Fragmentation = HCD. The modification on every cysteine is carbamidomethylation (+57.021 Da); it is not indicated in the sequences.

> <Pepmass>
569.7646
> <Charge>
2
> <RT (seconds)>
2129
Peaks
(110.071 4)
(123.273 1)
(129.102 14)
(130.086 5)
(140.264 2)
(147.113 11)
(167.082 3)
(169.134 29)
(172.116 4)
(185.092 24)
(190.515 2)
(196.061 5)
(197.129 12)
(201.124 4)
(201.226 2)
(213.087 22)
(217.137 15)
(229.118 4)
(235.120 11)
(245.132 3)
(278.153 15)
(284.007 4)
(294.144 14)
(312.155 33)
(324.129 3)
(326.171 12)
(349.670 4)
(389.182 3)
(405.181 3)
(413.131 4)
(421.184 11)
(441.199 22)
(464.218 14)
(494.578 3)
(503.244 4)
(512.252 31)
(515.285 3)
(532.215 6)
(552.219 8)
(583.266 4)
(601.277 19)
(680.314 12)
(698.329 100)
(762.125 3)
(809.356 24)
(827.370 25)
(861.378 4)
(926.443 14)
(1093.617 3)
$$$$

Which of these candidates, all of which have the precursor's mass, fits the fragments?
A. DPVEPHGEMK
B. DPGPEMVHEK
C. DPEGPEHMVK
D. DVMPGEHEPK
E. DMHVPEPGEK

Candidate A. The counts of b and y ions that match are 13 for A, 4 for B, 4 for C, 2 for D and 2 for E.

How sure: confident
Matched peaks:
mz,ion
110.071,H immonium
129.102,y1-H2O+
130.086,y1-NH3+
147.113,y1+
169.134,internal-PV-CO
185.092,a2+
197.129,internal-PV
201.124,internal-VE-CO
213.087,b2+
229.118,internal-VE
235.120,internal-PH
278.153,y2+
294.144,b3-H2O+
312.155,b3+
324.129,internal-HGE
326.171,internal-PVE
349.670,y6++
389.182,y3-H2O+
405.181,y7-H2O++
421.184,internal-EPHG
441.199,b4+
464.218,y4+
503.244,y9-H2O++
512.252,y9++
583.266,y5-H2O+
601.277,y5+
680.314,y6-H2O+
698.329,y6+
809.356,y7-H2O+
827.370,y7+
861.378,b8+
926.443,y8+